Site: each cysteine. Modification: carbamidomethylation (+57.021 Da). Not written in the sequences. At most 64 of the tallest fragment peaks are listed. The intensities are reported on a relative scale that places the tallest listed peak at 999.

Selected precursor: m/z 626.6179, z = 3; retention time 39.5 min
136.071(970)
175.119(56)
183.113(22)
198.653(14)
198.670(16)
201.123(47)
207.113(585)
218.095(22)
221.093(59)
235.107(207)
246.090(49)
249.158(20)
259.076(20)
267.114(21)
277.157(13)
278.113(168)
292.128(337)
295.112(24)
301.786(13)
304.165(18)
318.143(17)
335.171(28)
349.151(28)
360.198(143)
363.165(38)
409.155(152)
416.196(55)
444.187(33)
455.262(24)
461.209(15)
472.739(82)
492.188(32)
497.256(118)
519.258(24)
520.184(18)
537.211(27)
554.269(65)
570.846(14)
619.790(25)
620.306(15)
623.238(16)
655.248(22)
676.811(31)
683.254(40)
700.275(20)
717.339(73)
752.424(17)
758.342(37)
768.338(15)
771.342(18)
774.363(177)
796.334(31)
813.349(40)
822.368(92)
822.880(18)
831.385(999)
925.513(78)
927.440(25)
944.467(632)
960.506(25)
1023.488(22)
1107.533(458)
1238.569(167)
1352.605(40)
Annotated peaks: 831.385 y8 | 944.467 y9 | 207.113 a2 | 1107.533 y10 | 292.128 b3 | 235.107 b2 | 774.363 y7 | 278.113 internal YN | 1238.569 y11 | 409.155 internal YNM | 360.198 y3 | 497.256 y4 | 822.368 y15(2+) | 472.739 y9(2+) | 717.339 y6 | 554.269 y10(2+) | 221.093 internal YG | 175.119 y1 | 416.196 y8(2+) | 246.090 internal NM | 1352.605 y12 | 363.165 b4 | 758.342 y13(2+) | 676.811 y12(2+) | 335.171 a4 | 349.151 internal AYN | 927.440 y9-NH3 | 619.790 y11(2+) | 295.112 internal MY | 218.095 internal NM-CO | 267.114 internal MY-CO | 249.158 internal YL-CO | 623.238 b6-NH3 | 277.157 internal YL
Proposed peptides:
  AYGAYNMYLGGGYHGQR (prob. 0.99)
Chemical formula: C84H116N24O24S
Precursor error: +0.2 ppm
Share of listed intensity explained: 75%
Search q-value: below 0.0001
From protein: Sulfite reductase [NADPH] subunit beta (SMACR_07163, A0A8S8ZTY8)
Observed mass: 1876.832 Da

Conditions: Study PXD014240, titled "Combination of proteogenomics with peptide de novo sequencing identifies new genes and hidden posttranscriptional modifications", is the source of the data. Origin (species): Sordaria macrospora. Conditions of this sample: strain: R19027 (wild type); genotype: wild type; genome: PRJNA391581; material: mycelium; time: 7 days; medium: BMM liquid medium; method: trypsin digestion, pH 8. Proteolysis was carried out with trypsin.